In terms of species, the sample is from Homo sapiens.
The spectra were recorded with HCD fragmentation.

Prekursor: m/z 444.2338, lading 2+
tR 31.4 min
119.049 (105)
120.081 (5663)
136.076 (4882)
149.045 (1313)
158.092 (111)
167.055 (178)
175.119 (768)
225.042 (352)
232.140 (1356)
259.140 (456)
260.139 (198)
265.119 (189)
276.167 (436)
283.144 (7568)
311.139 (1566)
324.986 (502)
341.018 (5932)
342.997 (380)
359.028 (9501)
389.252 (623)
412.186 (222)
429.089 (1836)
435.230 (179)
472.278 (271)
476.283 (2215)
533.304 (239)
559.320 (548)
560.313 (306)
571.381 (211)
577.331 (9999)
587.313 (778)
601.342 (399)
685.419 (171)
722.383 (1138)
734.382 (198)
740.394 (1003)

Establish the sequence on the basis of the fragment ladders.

Taking the precursor at m/z 444.2338 with its charge of 2+, we get a neutral mass of 886.453 Da.

For the y series, read from the C-terminus and start from water plus a proton (19.018):
y1 175.119: +156.101 = R
y2 276.167: +101.048 = T
y3 389.252: +113.085 = L/I
y4 476.283: +87.031 = S
y5 577.331: +101.048 = T
y6 740.394: +163.063 = Y
Intact peptide (MH+) less the final y ion: 147.07 = F

Series: b; read from: N-terminus; start: a proton (1.007):
b2 311.139: +310.132 = perhaps F + Y (order unknown)
b3 412.186: +101.047 = T

The peptide comes out as FYTSITR, calculated mass 886.455 Da. The mass differences alone cannot distinguish L from I.

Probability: 0.99
Explained peaks: {"y5": 577.331, "a2": 283.144, "Imm-F": 120.081, "Imm-Y": 136.076, "y4": 476.283, "b2": 311.139, "y6-H2O": 722.383, "y6": 740.394, "y1": 175.119, "y3": 389.252, "y5-H2O": 559.320, "y2-NH3": 259.140, "y2": 276.167, "b3": 412.186, "int(YT)": 265.119, "prec-H2O^2": 435.230, "y1-NH3": 158.092}